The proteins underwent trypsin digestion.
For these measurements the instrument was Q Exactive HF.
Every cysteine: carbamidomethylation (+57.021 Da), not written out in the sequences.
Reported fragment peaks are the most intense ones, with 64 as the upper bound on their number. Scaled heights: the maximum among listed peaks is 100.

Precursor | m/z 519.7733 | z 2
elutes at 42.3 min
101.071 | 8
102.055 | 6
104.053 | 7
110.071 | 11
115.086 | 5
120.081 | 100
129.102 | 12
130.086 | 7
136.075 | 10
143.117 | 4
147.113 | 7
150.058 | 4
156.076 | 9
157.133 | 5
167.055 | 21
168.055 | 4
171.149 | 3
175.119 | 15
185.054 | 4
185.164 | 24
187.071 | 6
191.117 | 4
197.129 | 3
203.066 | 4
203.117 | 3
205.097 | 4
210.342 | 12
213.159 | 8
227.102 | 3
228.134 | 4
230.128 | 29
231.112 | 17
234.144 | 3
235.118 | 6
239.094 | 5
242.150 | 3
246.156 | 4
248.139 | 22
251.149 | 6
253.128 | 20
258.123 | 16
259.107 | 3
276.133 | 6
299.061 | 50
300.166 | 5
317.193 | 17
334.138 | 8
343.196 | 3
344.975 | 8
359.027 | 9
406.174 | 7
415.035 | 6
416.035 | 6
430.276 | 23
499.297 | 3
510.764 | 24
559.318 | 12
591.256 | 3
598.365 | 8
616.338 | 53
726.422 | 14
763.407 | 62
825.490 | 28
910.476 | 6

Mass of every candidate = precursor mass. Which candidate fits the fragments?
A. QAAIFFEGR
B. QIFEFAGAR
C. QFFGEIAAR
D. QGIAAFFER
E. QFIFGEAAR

Choice C (QFFGEIAAR).

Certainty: secure, 99%
Peak identities:
  101.071 a1
  102.055 E immonium
  120.081 F immonium
  175.119 y1
  187.071 int GE
  205.097 int FG
  246.156 y2
  248.139 a2
  258.123 b2-H2O
  259.107 b2-NH3
  276.133 b2
  300.166 y3-NH3
  317.193 y3
  334.138 int FGE
  406.174 b3-NH3
  430.276 y4
  510.764 precursor-H2O²⁺
  559.318 y5
  591.256 b5-H2O
  616.338 y6
  763.407 y7
  910.476 y8